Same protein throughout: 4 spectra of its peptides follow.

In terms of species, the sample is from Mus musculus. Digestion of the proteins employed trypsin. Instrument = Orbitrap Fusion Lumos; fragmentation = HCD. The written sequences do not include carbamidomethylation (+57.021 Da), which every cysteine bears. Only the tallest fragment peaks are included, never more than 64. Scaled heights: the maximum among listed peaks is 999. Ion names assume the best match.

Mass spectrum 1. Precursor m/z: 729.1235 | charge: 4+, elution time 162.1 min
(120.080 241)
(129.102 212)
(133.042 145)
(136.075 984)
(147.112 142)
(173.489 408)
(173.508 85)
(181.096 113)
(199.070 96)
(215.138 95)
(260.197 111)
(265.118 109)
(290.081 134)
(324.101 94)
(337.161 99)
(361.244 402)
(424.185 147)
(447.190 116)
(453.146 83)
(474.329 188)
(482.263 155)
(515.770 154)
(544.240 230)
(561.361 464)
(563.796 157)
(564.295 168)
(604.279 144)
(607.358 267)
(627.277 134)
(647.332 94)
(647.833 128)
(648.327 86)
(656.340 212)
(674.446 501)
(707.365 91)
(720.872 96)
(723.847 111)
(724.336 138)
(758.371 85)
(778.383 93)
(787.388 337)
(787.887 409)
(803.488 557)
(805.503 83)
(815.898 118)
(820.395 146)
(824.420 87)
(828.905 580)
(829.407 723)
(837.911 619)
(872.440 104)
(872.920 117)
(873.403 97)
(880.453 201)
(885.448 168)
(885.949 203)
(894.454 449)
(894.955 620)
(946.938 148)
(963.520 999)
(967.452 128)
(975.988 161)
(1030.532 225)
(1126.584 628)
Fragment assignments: {"147.112": "y1 +K", "260.197": "y2 +L", "361.244": "y3 +T", "474.329": "y4 +I", "561.361": "y5 +S", "674.446": "y6 +I", "803.488": "y7 +E", "963.520": "y8 +C", "482.263": "y8^2", "1126.584": "y9 +Y", "563.796": "y9^2", "607.358": "b5", "1030.532": "b9", "515.770": "b9^2", "564.295": "b10^2 +P", "656.340": "b12^2 +PS", "787.388": "b14^2 +FD", "837.911": "b15^2 +T", "894.454": "b16^2 +L", "975.988": "b17^2 +Y", "129.102": "y1-H2O", "647.332": "b12-H2O^2", "647.833": "b12-NH3^2", "720.872": "b13-H2O^2", "778.383": "b14-H2O^2", "828.905": "b15-H2O^2", "215.138": "TL internal", "290.081": "CE internal", "324.101": "YC internal", "424.185": "PPDN internal", "447.190": "PSFD internal", "453.146": "YCE internal", "544.240": "PPSFD internal", "120.080": "immonium F", "133.042": "immonium C(cam)", "136.075": "immonium Y", "787.887": "b14^2 M+1", "829.407": "b15-H2O^2 M+1", "894.955": "b16^2 M+1"}
Best hit: VKLEHPPDNPPSFDTLYCEISITLK, near certain

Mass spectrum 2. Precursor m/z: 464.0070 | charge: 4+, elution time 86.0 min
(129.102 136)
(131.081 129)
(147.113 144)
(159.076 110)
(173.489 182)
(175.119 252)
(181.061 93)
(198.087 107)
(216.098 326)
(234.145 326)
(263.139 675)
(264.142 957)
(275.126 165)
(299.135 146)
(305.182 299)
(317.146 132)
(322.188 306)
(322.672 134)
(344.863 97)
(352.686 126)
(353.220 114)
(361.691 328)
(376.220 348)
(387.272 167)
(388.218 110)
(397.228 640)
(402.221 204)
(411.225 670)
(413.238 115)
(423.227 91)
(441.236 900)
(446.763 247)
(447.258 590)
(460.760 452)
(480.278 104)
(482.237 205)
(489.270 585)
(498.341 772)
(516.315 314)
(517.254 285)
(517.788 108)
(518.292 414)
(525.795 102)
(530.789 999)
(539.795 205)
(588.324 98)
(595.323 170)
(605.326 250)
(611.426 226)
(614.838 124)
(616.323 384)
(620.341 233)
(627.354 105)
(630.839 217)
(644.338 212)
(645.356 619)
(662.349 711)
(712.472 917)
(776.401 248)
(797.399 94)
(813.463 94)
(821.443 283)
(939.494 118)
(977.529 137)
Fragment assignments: {"147.113": "y1 +K", "234.145": "y2 +S", "305.182": "y3 +A", "376.220": "y4 +A", "447.258": "y5 +A", "518.292": "y6 +A", "605.326": "y7 +S", "662.349": "y8 +G", "388.218": "y9^2 +L", "441.236": "b3 +RFH", "361.691": "b6^2 +PPS", "821.443": "b7 +V", "411.225": "b7^2", "460.760": "b8^2 +V", "977.529": "b9 +G", "489.270": "b9^2", "539.795": "b10^2 +T", "129.102": "y1-H2O", "644.338": "y8-H2O", "322.672": "y8-H2O^2", "423.227": "b3-H2O", "352.686": "b6-H2O^2", "402.221": "b7-H2O^2", "530.789": "b10-H2O^2", "413.238": "a3", "131.081": "GT-CO internal", "159.076": "GT internal", "198.087": "GSA-H2O internal", "216.098": "GSA internal"}
Best hit: RFHPPSVVGTLGSAAAASK, near certain

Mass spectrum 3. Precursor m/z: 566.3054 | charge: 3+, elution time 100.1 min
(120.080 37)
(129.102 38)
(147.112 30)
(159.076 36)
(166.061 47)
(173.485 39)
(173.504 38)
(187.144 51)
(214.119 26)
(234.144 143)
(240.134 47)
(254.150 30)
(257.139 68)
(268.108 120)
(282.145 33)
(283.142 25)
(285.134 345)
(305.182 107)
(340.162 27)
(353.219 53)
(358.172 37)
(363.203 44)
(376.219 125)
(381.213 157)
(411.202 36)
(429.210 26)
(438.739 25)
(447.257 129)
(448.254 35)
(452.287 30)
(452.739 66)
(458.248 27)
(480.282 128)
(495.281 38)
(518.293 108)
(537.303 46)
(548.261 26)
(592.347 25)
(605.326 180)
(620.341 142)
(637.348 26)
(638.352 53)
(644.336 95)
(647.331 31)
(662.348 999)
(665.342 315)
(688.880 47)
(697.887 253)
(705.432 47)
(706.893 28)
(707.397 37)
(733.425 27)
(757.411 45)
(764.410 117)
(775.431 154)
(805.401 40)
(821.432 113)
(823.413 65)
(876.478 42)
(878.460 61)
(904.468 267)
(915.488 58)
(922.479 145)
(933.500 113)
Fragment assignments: {"147.112": "y1 +K", "234.144": "y2 +S", "305.182": "y3 +A", "376.219": "y4 +A", "447.257": "y5 +A", "518.293": "y6 +A", "605.326": "y7 +S", "662.348": "y8 +G", "775.431": "y9 +L", "876.478": "y10 +T", "438.739": "y10^2", "933.500": "y11 +G", "706.893": "y16^2", "285.134": "b2 +FH", "665.342": "b6", "764.410": "b7 +V", "821.432": "b8 +G", "922.479": "b9 +T", "129.102": "y1-H2O", "644.336": "y8-H2O", "915.488": "y11-H2O", "458.248": "y11-H2O^2", "697.887": "y16-H2O^2", "548.261": "b5-H2O", "647.331": "b6-H2O", "904.468": "b9-H2O", "452.739": "b9-H2O^2", "257.139": "a2", "637.348": "a6", "159.076": "GT internal", "214.119": "AAA internal", "282.145": "PPS internal", "381.213": "PPSV internal", "480.282": "PPSVV internal", "537.303": "PPSVVG internal", "120.080": "immonium F", "707.397": "y16^2 M+1"}
Best hit: FHPPSVVGTLGSAAAASK, near certain

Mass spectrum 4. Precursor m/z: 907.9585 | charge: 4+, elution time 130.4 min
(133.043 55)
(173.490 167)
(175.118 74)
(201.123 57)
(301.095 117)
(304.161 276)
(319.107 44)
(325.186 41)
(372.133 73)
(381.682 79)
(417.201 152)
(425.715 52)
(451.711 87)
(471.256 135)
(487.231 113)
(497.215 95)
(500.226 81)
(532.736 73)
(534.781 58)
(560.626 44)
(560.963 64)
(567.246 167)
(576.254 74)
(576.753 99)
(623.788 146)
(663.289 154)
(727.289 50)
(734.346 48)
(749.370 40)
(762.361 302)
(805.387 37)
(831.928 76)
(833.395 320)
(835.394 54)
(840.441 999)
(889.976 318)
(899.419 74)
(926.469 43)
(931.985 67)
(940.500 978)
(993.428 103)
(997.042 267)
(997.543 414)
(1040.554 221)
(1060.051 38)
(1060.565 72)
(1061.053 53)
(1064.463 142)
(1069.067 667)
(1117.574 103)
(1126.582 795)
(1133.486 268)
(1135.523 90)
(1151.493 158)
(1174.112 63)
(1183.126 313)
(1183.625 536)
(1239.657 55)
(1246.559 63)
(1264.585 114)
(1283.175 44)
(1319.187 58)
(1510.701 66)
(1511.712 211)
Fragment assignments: {"175.118": "y1 +R", "840.441": "y14^2", "560.626": "y14^3", "889.976": "y15^2 +V", "940.500": "y16^2 +T", "997.042": "y17^2 +I", "1040.554": "y18^2 +S", "1069.067": "y19^2 +G", "1126.582": "y20^2 +D", "1183.126": "y21^2 +L", "1239.657": "y22^2 +L", "1283.175": "y23^2 +S", "500.226": "b4", "663.289": "b5 +Y", "762.361": "b6 +V", "381.682": "b6^2", "833.395": "b7 +A", "417.201": "b7^2", "993.428": "b8 +C", "497.215": "b8^2", "1064.463": "b9 +A", "532.736": "b9^2", "1151.493": "b10 +S", "576.254": "b10^2", "1264.585": "b11 +L", "831.928": "y14-NH3^2", "931.985": "y16-NH3^2", "1060.051": "y19-H2O^2", "1060.565": "y19-NH3^2", "1117.574": "y20-H2O^2", "1174.112": "y21-H2O^2", "1133.486": "b10-H2O", "567.246": "b10-H2O^2", "1246.559": "b11-H2O", "623.788": "b11-H2O^2", "201.123": "SL internal", "301.095": "CAS-H2O internal", "319.107": "CAS internal", "325.186": "PQV internal", "133.043": "immonium C(cam)", "560.963": "y14^3 M+1", "576.753": "b10^2 M+1", "997.543": "y17^2 M+1", "1183.625": "y21^2 M+1"}
Best hit: HSFQYVACASLLDGSITVPSFHSQQVNRPQVR, near certain

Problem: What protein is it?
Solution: Cis-aconitate decarboxylase (Acod1, P54987).

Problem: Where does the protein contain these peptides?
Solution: RFHPPSVVGTLGSAAAASK (157-175), FHPPSVVGTLGSAAAASK (158-175), HSFQYVACASLLDGSITVPSFHSQQVNRPQVR (333-364), VKLEHPPDNPPSFDTLYCEISITLK (370-394).

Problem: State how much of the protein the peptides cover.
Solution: Covered: 76 of 488 residues = 16%.